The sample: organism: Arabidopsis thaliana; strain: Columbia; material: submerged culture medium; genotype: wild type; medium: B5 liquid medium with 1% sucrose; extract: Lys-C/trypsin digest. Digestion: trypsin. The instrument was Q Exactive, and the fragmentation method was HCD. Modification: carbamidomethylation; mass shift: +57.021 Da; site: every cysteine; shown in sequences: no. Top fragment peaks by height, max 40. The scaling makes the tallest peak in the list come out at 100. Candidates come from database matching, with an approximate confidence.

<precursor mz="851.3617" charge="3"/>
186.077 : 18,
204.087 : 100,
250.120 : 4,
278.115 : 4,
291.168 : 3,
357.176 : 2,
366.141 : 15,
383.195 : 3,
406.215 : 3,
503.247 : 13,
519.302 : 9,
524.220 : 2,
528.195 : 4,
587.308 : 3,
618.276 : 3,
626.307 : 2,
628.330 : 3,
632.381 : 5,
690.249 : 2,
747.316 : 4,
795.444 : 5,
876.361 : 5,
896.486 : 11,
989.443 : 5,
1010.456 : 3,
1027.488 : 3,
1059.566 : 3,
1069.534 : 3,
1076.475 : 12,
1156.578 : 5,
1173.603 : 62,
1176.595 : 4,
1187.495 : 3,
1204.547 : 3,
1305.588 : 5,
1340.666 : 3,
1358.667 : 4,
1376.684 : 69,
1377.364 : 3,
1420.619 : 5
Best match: N(HexNAc2Hex6)YTYILQMK 0.90
Elemental formula: C106H170N14O55S
Precursor error: -0.9 ppm
Share of listed intensity explained: 77%
Fragment assignments:
186.077: ox HexNAc-H2O
204.087: ox HexNAc
250.120: a2
278.115: b2
366.141: ox HexHexNAc
406.215: y3
519.302: y4
524.220: b4-18
528.195: ox Hex2HexNAc
587.308: Y0^2
632.381: y5
795.444: y6
896.486: y7
1010.456: b8-17
1027.488: b8
1059.566: y8
1173.603: Y0
1376.684: Y1